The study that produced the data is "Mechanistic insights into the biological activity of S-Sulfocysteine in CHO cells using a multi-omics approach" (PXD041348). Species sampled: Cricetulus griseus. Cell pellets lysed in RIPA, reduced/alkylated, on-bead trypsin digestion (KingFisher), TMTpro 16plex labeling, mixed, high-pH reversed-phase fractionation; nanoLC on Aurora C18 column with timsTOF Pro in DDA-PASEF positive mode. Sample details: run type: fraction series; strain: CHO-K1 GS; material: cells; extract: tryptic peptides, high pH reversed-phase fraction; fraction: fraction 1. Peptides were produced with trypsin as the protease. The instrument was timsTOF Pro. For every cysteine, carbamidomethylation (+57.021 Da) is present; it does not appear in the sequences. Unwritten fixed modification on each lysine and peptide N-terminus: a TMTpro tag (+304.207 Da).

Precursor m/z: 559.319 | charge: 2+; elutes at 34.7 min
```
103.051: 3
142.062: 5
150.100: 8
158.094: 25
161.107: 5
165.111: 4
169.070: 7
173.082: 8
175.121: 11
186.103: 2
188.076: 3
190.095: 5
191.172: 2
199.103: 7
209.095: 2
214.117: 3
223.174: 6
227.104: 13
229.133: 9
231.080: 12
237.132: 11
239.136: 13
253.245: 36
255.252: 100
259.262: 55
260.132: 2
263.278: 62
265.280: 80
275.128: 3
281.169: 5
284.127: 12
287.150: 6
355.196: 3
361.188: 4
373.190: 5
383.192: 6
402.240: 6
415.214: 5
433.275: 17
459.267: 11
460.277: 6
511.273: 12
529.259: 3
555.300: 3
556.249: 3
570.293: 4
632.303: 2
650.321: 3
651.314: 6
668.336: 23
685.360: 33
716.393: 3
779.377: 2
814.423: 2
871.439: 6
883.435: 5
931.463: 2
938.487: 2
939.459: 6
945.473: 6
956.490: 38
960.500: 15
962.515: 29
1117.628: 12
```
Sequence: QPEGVGAR
Chance of being right: 0.95
Could also be: none found
PTMs: only the fixed ones
Matched intensity: 19%
Backbone bonds with an ion: 4 of 7
Protein: Pirin (Pir, A0A061HUL9)
Organism: Cricetulus griseus
Order not shown by the fragments: P2-E3, V5-A7
Ions assigned: 175.121 (y1), 402.240 (y4), 459.267 (y5), 685.360 (y7), 433.275 (b1), 716.393 (b4), 158.094 (y1-NH3), 229.133 (y2-NH3), 570.293 (y6-H2O), 668.336 (y7-NH3), 1117.628 (parent)